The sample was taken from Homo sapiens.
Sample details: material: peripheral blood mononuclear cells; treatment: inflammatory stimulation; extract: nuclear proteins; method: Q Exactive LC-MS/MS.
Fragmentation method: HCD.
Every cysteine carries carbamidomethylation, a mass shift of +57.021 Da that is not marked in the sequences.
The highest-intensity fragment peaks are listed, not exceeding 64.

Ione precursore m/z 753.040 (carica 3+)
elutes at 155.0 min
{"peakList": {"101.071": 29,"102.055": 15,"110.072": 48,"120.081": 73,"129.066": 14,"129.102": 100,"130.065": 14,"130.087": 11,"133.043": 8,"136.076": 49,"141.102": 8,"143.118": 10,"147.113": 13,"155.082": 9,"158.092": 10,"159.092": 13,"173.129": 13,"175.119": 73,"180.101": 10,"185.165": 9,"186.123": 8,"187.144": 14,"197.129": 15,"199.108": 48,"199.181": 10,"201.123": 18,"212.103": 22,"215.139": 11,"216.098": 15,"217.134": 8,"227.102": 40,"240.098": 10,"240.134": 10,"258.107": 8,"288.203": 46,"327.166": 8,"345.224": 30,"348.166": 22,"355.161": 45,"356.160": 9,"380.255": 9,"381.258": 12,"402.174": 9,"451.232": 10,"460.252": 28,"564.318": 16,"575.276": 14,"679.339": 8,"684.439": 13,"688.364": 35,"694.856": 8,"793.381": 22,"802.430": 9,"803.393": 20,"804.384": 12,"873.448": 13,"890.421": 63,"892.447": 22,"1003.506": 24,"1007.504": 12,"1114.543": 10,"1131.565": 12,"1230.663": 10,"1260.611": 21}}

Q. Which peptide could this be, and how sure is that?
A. PEQWSQLKEQISDIDDAVR, 0.99

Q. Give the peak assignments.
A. immonium Q at 101.071, immonium E at 102.055, y1-NH3 at 158.092, immonium W at 159.092, y1 at 175.119, a2 at 199.108, b2 at 227.102, a3 at 327.166, y3 at 345.224, b3 at 355.161, int. QWS at 402.174, y4 at 460.252, y5 at 575.276, y6 at 688.364, y12++ at 694.856, y7 at 803.393, y8 at 890.421, y9 at 1003.506, y17-NH3++ at 1007.504, y10-NH3 at 1114.543, y10 at 1131.565, y11 at 1260.611

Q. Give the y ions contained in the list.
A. y1, y3, y4, y5, y6, y7, y8, y9, y10, y11 and y12.